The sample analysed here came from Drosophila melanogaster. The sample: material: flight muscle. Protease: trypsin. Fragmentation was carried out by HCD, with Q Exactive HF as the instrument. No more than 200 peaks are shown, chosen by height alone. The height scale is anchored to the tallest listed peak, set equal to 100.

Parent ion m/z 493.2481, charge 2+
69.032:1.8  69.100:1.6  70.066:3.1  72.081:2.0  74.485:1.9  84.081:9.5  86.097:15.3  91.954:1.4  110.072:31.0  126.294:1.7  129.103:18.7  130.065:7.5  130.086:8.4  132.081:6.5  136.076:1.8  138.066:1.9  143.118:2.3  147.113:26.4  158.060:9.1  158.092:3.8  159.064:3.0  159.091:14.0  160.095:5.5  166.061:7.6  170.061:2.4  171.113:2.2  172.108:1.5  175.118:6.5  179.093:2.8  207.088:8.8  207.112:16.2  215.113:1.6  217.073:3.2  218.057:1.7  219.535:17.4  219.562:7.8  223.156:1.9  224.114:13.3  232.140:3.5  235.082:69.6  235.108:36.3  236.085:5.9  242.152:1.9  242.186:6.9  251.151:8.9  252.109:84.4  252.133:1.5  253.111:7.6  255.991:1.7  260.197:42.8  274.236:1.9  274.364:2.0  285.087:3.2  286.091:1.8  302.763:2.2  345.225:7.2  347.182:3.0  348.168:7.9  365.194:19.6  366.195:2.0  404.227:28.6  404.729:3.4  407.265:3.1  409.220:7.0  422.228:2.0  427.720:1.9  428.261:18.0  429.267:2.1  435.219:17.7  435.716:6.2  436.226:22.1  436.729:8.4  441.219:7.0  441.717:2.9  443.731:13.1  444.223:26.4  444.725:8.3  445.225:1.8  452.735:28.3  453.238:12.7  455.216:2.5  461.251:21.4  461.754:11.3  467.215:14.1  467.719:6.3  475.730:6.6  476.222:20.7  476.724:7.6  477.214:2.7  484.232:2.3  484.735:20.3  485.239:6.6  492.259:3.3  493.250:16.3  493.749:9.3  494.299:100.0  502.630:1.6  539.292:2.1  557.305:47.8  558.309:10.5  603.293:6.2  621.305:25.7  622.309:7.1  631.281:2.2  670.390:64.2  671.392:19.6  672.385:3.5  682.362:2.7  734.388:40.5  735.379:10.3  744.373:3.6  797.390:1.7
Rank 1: NHLEM[Oxidation]IGR
Confidence: almost certain
PTMs: oxidation on M5
Monoisotopic mass: 984.4811 Da
Precursor mass error: +0.6 ppm
Intensity explained: 53%
Backbone bonds with an ion: 6 of 7
Measured neutral mass: 984.482 Da
Residues whose order the peaks leave open: E4-M5
Annotated peaks: y1 175.118; y2 232.140; y3 345.225; y5 621.305; y6 734.388; y7^2+ 436.226; b2 252.109; b3 365.194; y1-17 158.092; y2-17 215.113; y4-64 428.261; y5-64 557.305; y5-18 603.293; y6-64 670.390; y7-64^2+ 404.227; b2-17 235.082; b3-18 347.182; b3-17 348.168; b4-18 476.222; b4-17 477.214; a2 224.114; p-64^2+ 461.251; p-17^2+ 484.735; p^2+ 493.250; imm. L/I 86.097; imm. H 110.072; b2-17 isotope 236.085; b2 isotope 253.111; b3 isotope 366.195; y7-64^2+ isotope 404.729; y4-64 isotope 429.267; y7^2+ isotope 436.729; p-64^2+ isotope 461.754; p-17^2+ isotope 485.239; p^2+ isotope 493.749; y5-64 isotope 558.309; y5 isotope 622.309; y6-64 isotope 671.392